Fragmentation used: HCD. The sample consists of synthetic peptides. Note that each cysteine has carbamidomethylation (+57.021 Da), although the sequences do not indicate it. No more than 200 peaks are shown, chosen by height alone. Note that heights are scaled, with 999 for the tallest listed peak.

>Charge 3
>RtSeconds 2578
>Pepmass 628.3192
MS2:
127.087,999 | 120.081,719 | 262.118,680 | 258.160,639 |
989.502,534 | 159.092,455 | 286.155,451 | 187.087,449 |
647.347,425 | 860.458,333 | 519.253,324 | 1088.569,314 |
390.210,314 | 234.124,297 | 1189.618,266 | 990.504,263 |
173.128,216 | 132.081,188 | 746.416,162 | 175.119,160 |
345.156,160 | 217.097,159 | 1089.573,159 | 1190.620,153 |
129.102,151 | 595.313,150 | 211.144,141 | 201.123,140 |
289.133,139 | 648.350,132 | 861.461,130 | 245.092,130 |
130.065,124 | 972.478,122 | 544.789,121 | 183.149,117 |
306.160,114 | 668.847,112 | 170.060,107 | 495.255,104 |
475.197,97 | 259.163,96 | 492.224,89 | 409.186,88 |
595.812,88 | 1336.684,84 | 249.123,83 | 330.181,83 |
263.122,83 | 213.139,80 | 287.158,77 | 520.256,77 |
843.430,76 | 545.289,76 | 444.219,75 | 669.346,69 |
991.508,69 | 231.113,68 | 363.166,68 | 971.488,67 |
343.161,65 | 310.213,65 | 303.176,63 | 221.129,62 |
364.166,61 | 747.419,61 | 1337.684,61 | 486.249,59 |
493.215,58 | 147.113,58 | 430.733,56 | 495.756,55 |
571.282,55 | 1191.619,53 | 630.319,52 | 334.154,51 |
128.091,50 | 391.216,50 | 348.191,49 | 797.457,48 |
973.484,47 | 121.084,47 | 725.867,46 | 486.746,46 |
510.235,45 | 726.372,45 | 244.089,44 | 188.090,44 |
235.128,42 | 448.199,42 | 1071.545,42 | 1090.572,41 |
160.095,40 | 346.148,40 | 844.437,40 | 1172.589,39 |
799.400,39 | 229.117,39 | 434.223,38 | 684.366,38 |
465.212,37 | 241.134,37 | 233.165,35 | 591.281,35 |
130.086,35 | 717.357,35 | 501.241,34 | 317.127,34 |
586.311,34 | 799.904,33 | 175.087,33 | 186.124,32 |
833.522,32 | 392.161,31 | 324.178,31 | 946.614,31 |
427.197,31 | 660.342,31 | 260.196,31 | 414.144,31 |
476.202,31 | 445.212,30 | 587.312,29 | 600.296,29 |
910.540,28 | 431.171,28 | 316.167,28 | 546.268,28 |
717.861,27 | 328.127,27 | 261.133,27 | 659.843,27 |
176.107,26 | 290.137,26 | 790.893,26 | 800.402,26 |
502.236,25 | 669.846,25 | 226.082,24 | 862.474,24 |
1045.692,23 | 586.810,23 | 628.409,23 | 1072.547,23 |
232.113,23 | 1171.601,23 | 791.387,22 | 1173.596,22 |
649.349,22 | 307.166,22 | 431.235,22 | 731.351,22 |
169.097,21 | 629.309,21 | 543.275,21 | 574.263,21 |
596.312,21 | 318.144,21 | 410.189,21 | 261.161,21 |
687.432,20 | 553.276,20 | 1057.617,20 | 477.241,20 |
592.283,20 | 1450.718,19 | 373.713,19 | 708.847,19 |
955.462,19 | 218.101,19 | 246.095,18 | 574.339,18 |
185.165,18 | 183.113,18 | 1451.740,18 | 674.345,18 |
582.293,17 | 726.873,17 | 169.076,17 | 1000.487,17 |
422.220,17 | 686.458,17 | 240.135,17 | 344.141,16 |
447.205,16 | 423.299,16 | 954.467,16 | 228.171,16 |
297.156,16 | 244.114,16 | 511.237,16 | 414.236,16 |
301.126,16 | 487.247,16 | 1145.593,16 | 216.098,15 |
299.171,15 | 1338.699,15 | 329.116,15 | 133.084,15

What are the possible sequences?
VWFNFTVENVKESQR
Reliability: firm
Other candidates: none

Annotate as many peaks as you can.
| m/z | ion |
|---|---|
| 120.081 | immonium F |
| 121.084 | immonium F M+1 |
| 159.092 | immonium W |
| 160.095 | immonium W M+1 |
| 173.128 | int. TV-CO |
| 175.119 | y1 |
| 183.113 | int. TV-H2O |
| 201.123 | int. TV |
| 216.098 | int. SQ |
| 221.129 | int. FT-CO |
| 228.171 | int. VK |
| 229.117 | int. VE |
| 231.113 | int. FT-H2O |
| 234.124 | int. FN-CO |
| 235.128 | int. FN-CO M+1 |
| 249.123 | int. FT |
| 258.160 | a2 |
| 259.163 | a2 M+1 |
| 262.118 | int. FN |
| 263.122 | int. FN M+1 |
| 286.155 | b2 |
| 287.158 | b2 M+1 |
| 303.176 | y2 |
| 306.160 | int. WF-CO |
| 307.166 | int. WF-CO M+1 |
| 324.178 | y5++ |
| 330.181 | int. FTV-H2O |
| 334.154 | int. WF |
| 343.161 | int. VEN |
| 345.156 | int. NFT-H2O |
| 348.191 | int. FTV |
| 363.166 | int. NFT |
| 373.713 | y6++ |
| 390.210 | y3 |
| 391.216 | y3 M+1 |
| 409.186 | int. FNF |
| 410.189 | int. FNF M+1 |
| 422.220 | y7-NH3++ |
| 430.733 | y7++ |
| 431.235 | y7++ M+1 |
| 448.199 | int. WFN |
| 486.249 | y8-H2O++ |
| 495.255 | y8++ |
| 495.756 | y8++ M+1 |
| 501.241 | y4-H2O |
| 510.235 | int. FNFT |
| 511.237 | int. FNFT M+1 |
| 519.253 | y4 |
| 520.256 | y4 M+1 |
| 544.789 | y9++ |
| 545.289 | y9++ M+1 |
| 586.311 | y10-H2O++ |
| 586.810 | y10-H2O++ M+1 |
| 587.312 | y10-H2O++ M+2 |
| 595.313 | y10++ |
| 595.812 | y10++ M+1 |
| 596.312 | y10++ M+2 |
| 630.319 | y5-NH3 |
| 647.347 | y5 |
| 648.350 | y5 M+1 |
| 649.349 | y5 M+2 |
| 659.843 | y11-H2O++ |
| 660.342 | y11-H2O++ M+1 |
| 668.847 | y11++ |
| 669.346 | y11++ M+1 |
| 669.846 | y11++ M+2 |
| 674.345 | b11-NH3++ |
| 717.357 | y12-NH3++ |
| 717.861 | y12-NH3++ M+1 |
| 725.867 | y12++ |
| 726.372 | y12++ M+1 |
| 726.873 | y12++ M+2 |
| 746.416 | y6 |
| 747.419 | y6 M+1 |
| 790.893 | b13++ |
| 799.400 | y13++ |
| 799.904 | y13++ M+1 |
| 800.402 | y13++ M+2 |
| 843.430 | y7-NH3 |
| 844.437 | y7-NH3 M+1 |
| 860.458 | y7 |
| 861.461 | y7 M+1 |
| 971.488 | y8-H2O |
| 972.478 | y8-NH3 |
| 973.484 | y8-NH3 M+1 |
| 989.502 | y8 |
| 990.504 | y8 M+1 |
| 991.508 | y8 M+2 |
| 1071.545 | y9-NH3 |
| 1072.547 | y9-NH3 M+1 |
| 1088.569 | y9 |
| 1089.573 | y9 M+1 |
| 1090.572 | y9 M+2 |
| 1171.601 | y10-H2O |
| 1172.589 | y10-NH3 |
| 1173.596 | y10-NH3 M+1 |
| 1189.618 | y10 |
| 1190.620 | y10 M+1 |
| 1191.619 | y10 M+2 |
| 1336.684 | y11 |
| 1337.684 | y11 M+1 |
| 1450.718 | y12 |

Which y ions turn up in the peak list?
y1, y2, y3, y4, y5, y6, y7, y8, y9, y10, y11, y12 and y13.

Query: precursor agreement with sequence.
The calculated m/z comes out at 628.3197, for an error of -0.8 ppm.